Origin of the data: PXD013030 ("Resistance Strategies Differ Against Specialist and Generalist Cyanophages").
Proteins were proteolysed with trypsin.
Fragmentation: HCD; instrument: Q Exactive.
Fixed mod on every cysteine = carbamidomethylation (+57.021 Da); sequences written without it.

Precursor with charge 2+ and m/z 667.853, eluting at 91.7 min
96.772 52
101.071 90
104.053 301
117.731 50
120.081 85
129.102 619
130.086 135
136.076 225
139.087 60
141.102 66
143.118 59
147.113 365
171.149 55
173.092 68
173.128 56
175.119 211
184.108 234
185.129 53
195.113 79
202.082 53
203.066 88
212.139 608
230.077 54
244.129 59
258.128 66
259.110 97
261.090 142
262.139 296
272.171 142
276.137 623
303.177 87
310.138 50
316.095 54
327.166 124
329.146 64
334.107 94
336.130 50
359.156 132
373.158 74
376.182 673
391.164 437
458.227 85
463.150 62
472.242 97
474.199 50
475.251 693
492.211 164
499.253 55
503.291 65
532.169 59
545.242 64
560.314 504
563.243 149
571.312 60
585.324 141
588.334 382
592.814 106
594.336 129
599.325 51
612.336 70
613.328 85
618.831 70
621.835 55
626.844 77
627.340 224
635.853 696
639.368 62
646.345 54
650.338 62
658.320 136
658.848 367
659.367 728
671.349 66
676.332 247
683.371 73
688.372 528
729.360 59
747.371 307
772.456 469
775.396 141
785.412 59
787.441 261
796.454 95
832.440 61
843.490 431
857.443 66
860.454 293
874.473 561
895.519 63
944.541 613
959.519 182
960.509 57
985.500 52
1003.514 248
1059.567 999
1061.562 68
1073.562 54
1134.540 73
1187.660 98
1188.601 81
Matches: {"M(ox)KDTALAIVNDK": "99%"}
Mods: oxidation on M1; Elemental formula: C56H99N15O20S; Theoretical neutral mass: 1333.6912 Da; Backbone bonds with an ion: 11 of 11; Precursor neutral mass: 1333.691 Da; Cleavage: one end was not made by the enzyme; Residues the ladder does not order: none
Ions assigned: 1059.57 -> y10, 659.37 -> y6, 635.85 -> precursor-CH4SO++, 475.25 -> y4, 376.18 -> y3, 276.14 -> b2, 129.10 -> y1-H2O, 944.54 -> y9, 212.14 -> b2-CH4SO, 772.46 -> y7, 391.16 -> b3, 843.49 -> y8, 588.33 -> y5, 658.85 -> precursor-H2O++, 147.11 -> y1, 747.37 -> b7, 104.05 -> imm M, 262.14 -> y2, 860.45 -> b8, 676.33 -> b6, 959.52 -> b9, 492.21 -> b4, 563.24 -> b5, 585.32 -> y11-H2O++, 658.32 -> b6-H2O, 130.09 -> y1-NH3, 359.16 -> y3-NH3, 594.34 -> y11++, 327.17 -> b3-CH4SO, 1187.66 -> y11, 259.11 -> b2-NH3, 796.45 -> b8-CH4SO, 458.23 -> y4-NH3, 1188.60 -> b11, 683.37 -> b7-CH4SO, 612.34 -> b6-CH4SO, 173.09 -> internal-TA, 258.13 -> b2-H2O, 545.24 -> b5-H2O, 329.15 -> internal-VND, 895.52 -> b9-CH4SO, 571.31 -> y5-NH3, 244.13 -> y2-H2O, 729.36 -> b7-H2O, 499.25 -> b5-CH4SO, 230.08 -> internal-ND, 1073.56 -> b10, 202.08 -> internal-ND-CO, 185.13 -> internal-AL, 474.20 -> b4-H2O